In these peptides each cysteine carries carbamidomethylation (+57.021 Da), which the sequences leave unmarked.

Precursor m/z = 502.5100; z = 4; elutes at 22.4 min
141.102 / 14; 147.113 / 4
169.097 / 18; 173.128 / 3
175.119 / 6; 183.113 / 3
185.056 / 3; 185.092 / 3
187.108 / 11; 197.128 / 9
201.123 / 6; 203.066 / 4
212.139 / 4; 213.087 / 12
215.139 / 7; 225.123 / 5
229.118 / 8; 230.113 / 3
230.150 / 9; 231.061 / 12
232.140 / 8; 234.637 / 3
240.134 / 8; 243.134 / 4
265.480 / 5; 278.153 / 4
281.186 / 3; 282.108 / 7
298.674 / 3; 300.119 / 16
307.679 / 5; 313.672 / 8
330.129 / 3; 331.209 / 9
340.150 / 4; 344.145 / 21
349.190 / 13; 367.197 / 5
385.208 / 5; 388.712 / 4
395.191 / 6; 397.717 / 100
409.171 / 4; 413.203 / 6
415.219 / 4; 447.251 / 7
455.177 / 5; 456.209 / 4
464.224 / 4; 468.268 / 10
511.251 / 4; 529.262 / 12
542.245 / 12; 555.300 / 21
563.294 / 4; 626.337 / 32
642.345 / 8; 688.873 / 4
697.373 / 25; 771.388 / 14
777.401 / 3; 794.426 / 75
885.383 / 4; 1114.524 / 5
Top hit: TKPDSIELDDVPAASHVGR
Estimated confidence: 99%
PTMs: none; Formula: C85H139N25O31; Cleavages seen: 13 of 18; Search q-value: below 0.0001; Protein: Dyp-type peroxidase (VSAL_I2360, B6EJR3); Protein positions: 199-217; Organism: Aliivibrio salmonicida; Observed mass: 2006.011 Da; Order not fixed by the main ion series: T1-K2, P3-S5, L8-D10
Peaks accounted for: 141.102 int. PA-CO, 169.097 int. PA, 173.128 int. SI-CO, 175.119 y1+, 183.113 int. SI-H2O, 185.056 int. DS-H2O, 185.092 int. PD-CO, 197.128 int. VP, 201.123 int. SI, 203.066 int. DS, 212.139 b2-H2O+, 213.087 int. PD, 215.139 int. IE-CO, 225.123 int. IE-H2O, 229.118 int. LD, 230.113 int. AAS, 230.150 b2+, 231.061 int. DD, 232.140 y2+, 234.637 y4++, 240.134 int. PAA, 243.134 int. IE, 265.480 y8+++, 278.153 y5++, 282.108 int. PDS-H2O, 300.119 int. PDS, 313.672 y6++, 330.129 int. DDV, 331.209 y3+, 344.145 int. LDD, 349.190 y7++, 388.712 y8-H2O++, 397.717 y8++, 413.203 int. PDSI, 447.251 y9++, 464.224 int. PAASH, 468.268 y4+, 511.251 b5-H2O+, 529.262 b5+, 542.245 int. PDSIE, 555.300 y5+, 563.294 int. PAASHV, 626.337 y6+, 642.345 b6+, 697.373 y7+, 771.388 b7+, 777.401 y8-NH3+, 794.426 y8+, 1114.524 b10+

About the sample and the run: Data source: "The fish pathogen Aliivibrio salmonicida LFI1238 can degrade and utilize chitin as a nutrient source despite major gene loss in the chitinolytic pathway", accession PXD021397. Source species: Aliivibrio salmonicida LFI1238. The sample: strain: LFI1238; medium: minimal medium with 1% beta-chitin as sole carbon source; time: mid-exponential phase. Protease used: trypsin. The peptide ions were fragmented by HCD; the mass spectrometer was Q Exactive.